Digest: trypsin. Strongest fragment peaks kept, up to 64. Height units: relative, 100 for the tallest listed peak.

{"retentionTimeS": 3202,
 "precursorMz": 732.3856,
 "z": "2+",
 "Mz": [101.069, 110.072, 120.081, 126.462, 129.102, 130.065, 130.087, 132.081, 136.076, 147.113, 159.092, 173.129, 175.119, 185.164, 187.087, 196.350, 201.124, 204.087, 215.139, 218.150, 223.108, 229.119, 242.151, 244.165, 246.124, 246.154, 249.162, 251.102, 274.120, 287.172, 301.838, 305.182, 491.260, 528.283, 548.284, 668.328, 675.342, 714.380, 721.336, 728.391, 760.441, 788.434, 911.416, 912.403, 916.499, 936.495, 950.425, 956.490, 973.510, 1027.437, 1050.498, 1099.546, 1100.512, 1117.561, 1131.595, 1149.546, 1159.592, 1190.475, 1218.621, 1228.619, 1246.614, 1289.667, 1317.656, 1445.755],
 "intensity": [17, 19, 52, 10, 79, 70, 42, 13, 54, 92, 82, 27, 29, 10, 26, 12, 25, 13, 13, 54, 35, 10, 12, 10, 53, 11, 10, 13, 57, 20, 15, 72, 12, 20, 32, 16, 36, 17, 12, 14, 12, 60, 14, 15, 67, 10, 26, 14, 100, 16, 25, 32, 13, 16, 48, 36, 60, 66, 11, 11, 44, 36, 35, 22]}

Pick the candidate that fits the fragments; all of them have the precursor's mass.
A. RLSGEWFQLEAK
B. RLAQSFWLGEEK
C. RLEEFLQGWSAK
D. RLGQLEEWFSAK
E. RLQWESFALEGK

Selected: C, RLEEFLQGWSAK.

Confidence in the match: 99%
Assigned peaks: b8 = 973.51; y1 = 147.11; immonium W = 159.09; y1-H2O = 129.10; y3 = 305.18; b7 = 916.50; b6 = 788.43; b9 = 1159.59; internal WS = 274.12; y2 = 218.15; internal WS-CO = 246.12; immonium F = 120.08; a9 = 1131.60; b10 = 1246.61; y1-NH3 = 130.09; b5 = 675.34; y11-H2O = 1289.67; b11 = 1317.66; y5 = 548.28; y2-NH3 = 201.12; y3-H2O = 287.17; b4 = 528.28; b8-NH3 = 956.49; internal LQ = 242.15; y4 = 491.26; a6 = 760.44; b10-H2O = 1228.62; a10 = 1218.62; y8 = 936.50